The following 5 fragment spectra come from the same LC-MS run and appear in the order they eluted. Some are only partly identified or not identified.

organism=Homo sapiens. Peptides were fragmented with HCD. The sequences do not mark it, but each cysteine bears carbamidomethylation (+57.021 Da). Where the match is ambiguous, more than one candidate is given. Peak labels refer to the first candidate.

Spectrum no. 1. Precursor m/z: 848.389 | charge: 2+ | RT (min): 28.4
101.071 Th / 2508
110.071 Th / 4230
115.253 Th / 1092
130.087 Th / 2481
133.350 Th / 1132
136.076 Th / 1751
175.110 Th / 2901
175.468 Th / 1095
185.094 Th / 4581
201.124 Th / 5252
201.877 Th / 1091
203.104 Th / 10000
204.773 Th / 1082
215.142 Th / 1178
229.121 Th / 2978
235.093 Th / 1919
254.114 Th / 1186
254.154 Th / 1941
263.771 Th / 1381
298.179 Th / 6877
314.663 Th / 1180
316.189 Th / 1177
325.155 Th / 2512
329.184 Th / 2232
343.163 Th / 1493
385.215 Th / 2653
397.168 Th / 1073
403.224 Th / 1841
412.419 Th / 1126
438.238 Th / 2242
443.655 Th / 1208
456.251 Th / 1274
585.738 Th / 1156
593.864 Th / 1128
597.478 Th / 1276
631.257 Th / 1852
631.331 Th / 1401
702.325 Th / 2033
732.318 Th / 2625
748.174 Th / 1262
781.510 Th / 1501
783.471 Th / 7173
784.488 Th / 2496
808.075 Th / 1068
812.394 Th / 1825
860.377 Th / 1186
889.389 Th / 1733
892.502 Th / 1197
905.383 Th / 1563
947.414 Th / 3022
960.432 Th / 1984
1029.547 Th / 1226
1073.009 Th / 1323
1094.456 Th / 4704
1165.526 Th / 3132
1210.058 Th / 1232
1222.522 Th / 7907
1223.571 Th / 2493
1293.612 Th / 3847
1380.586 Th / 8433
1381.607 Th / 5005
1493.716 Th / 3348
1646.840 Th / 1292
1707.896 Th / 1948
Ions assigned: y2 +TD = 235.093, y5 +HCV = 631.257, y7 +QT = 860.377, y9 +FS = 1094.456, y11 +GA = 1222.522, y13 +SA = 1380.586, b2 +TT = 203.104, b3 +I = 316.189, b4 +S = 403.224, b2-H2O = 185.094, b3-H2O = 298.179, b4-H2O = 385.215, b5-H2O = 456.251, a2 = 175.110, int. ISAG = 329.184, int. HCV = 397.168, Q immonium = 101.071, H immonium = 110.071
Putative IDs:
1) TTISAGAFSQTHCVTD | 90%
Matched intensity: 42%

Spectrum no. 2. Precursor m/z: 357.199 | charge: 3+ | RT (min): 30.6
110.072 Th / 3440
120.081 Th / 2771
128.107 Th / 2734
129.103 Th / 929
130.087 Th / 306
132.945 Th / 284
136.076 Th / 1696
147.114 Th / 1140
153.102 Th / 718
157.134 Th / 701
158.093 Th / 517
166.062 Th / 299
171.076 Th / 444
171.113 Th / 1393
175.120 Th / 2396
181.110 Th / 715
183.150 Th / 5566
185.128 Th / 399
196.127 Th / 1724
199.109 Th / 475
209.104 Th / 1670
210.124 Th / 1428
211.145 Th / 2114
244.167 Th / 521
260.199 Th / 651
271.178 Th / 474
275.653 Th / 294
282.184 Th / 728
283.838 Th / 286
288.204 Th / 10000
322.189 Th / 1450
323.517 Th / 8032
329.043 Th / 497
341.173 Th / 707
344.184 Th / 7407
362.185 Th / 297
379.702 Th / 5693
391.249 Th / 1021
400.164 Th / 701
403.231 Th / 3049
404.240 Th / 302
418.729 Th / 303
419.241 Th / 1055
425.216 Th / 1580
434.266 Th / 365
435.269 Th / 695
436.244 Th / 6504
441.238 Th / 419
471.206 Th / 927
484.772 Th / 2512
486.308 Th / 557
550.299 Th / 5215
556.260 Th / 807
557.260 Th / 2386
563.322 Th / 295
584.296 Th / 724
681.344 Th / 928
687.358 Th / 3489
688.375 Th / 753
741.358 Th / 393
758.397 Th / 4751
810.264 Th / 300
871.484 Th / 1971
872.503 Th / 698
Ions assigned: y1 +R = 175.120, y2 +L = 288.204, y3 +D = 403.231, y4 +F = 550.299, y4 2+ = 275.653, y5 +H = 687.358, y5 2+ = 344.184, y6 +A = 758.397, y6 2+ = 379.702, y7 +L = 871.484, y7 2+ = 436.244, y8 2+ +P = 484.772, y8 3+ = 323.517, b2 +TP = 199.109, y1-NH3 = 158.093, y2-NH3 = 271.178, a2 = 171.113, int. LA-CO = 157.134, int. AH-CO = 181.110, int. PL-CO = 183.150, int. LA = 185.128, int. AH = 209.104, int. PL = 211.145, int. PLA = 282.184, int. LAH = 322.189, int. HFD = 400.164, int. PLAH = 419.241, H immonium = 110.072, F immonium = 120.081
Putative IDs:
1) TPLAHFDLR | 99%
Matched intensity: 75%

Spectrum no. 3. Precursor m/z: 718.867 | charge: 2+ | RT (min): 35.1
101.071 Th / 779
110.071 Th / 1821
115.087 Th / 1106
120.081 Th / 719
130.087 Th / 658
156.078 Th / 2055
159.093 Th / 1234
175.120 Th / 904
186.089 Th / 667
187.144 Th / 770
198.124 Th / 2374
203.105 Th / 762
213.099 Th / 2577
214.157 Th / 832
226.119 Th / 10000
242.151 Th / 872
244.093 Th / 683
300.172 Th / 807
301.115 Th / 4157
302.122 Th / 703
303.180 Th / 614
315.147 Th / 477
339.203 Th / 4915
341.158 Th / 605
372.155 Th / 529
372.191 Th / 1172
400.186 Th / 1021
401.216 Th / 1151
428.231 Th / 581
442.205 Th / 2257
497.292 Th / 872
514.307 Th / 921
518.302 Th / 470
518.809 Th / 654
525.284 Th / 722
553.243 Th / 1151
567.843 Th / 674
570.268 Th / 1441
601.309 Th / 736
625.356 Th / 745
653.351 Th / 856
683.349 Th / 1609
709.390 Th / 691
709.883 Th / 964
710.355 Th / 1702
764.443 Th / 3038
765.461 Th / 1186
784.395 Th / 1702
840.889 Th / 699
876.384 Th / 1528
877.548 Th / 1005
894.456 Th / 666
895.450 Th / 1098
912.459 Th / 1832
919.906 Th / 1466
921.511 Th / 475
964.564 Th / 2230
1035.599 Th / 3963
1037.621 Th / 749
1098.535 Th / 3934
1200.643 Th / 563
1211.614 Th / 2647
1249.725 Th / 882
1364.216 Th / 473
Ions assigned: y1 +H = 156.078, y2 +G = 213.099, y3 +Q = 341.158, y4 +T = 442.205, y5 +Q = 570.268, y6 +I = 683.349, y7 +T = 784.395, y8 +Q = 912.459, y9 +W = 1098.535, y10 +L = 1211.614, b2 +PQ = 226.119, b3 +L = 339.203, b4 +W = 525.284, b5 +Q = 653.351, y5-NH3 = 553.243, y8-H2O = 894.456, a2 = 198.124, a4 = 497.292, prec-NH3 2+ = 710.355, int. QG = 186.089, int. QL-CO = 214.157, int. QL = 242.151, int. LW = 300.172, int. WQ = 315.147, int. QLW = 428.231, Q immonium = 101.071, H immonium = 110.071, W immonium = 159.093
Putative IDs:
1) PQLWQTIQTQGH | 99%
Matched intensity: 56%

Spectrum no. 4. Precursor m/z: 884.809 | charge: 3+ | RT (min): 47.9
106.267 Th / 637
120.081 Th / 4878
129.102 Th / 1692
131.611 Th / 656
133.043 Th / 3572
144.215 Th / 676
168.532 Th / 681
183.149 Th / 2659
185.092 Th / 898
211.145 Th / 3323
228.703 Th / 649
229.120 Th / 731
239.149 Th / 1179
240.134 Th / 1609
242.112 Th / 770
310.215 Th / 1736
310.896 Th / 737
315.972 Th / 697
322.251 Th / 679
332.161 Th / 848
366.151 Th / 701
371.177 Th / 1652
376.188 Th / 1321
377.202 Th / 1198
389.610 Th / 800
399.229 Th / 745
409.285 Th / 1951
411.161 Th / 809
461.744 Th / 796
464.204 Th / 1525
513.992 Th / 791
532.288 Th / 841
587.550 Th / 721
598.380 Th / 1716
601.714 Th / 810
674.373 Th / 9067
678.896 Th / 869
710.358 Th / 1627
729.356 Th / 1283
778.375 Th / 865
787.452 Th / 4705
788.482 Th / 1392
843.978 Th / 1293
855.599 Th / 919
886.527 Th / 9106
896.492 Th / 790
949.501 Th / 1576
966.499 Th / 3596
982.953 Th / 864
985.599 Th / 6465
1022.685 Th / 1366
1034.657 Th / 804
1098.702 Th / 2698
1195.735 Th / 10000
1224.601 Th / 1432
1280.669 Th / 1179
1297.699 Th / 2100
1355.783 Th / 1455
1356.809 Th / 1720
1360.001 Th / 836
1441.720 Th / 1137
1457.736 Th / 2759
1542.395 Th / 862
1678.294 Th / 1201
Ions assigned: y3 +TEK = 377.202, y6 +PSL = 674.373, y7 +L = 787.452, y8 +V = 886.527, y9 +V = 985.599, y11 +PL = 1195.735, y11 2+ = 598.380, y12 +C = 1355.783, b9 = 966.499, b10 2+ +P = 532.288, b13 2+ +SFC = 729.356, y1-H2O = 129.102, b2-H2O = 239.149, b2-NH3 = 240.134, b2-H2O 2+ = 120.081, int. PI-CO = 183.149, int. PS = 185.092, int. PI = 211.145, int. PLV = 310.215, int. PSF = 332.161, int. CPL = 371.177, int. PSLT = 399.229, int. PLVV = 409.285, C(cam) immonium = 133.043
Putative IDs:
1) QKPIAQNN(deam)APSFCPLVVLPSLTEK | 35%
2) QKPIAQN(deam)NAPSFCPLVVLPSLTEK | 30%
3) QKPIAQ(deam)NNAPSFCPLVVLPSLTEK | 20%
4) Q(deam)KPIAQNNAPSFCPLVVLPSLTEK | 5%

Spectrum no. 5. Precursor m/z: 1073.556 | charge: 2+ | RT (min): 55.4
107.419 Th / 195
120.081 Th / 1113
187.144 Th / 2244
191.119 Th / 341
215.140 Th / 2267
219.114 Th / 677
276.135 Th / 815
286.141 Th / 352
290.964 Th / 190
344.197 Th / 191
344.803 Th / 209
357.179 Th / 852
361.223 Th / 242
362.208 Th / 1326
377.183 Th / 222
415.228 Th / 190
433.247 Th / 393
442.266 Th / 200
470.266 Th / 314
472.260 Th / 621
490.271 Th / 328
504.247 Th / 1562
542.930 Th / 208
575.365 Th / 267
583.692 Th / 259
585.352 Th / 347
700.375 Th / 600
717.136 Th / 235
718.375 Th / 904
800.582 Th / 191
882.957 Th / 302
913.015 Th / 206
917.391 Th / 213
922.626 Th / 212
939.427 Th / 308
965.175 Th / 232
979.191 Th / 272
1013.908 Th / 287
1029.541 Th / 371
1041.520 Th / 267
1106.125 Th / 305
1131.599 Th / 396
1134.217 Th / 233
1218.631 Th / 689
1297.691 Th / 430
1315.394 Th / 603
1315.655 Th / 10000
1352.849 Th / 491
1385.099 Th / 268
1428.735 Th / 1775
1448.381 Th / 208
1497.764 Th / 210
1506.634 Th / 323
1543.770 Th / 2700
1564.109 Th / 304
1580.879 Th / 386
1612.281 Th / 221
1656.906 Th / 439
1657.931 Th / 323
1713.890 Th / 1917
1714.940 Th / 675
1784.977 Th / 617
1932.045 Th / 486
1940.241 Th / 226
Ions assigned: y11 = 1315.655, y12 +L = 1428.735, y13 +D = 1543.770, y15 +GL = 1713.890, b2 +TI = 215.140, b3 +F = 362.208, b4 +A = 433.247, b5 +G = 490.271, b7 +LD = 718.375, b3-H2O = 344.197, b5-H2O = 472.260, b7-H2O = 700.375, a2 = 187.144, int. FA-CO = 191.119, int. FA = 219.114, int. FAG = 276.135, int. GLD = 286.141, int. AGLD = 357.179, F immonium = 120.081
Putative IDs:
1) TIFAGLDLPSTFTETTLYR | 90%
Matched intensity: 66%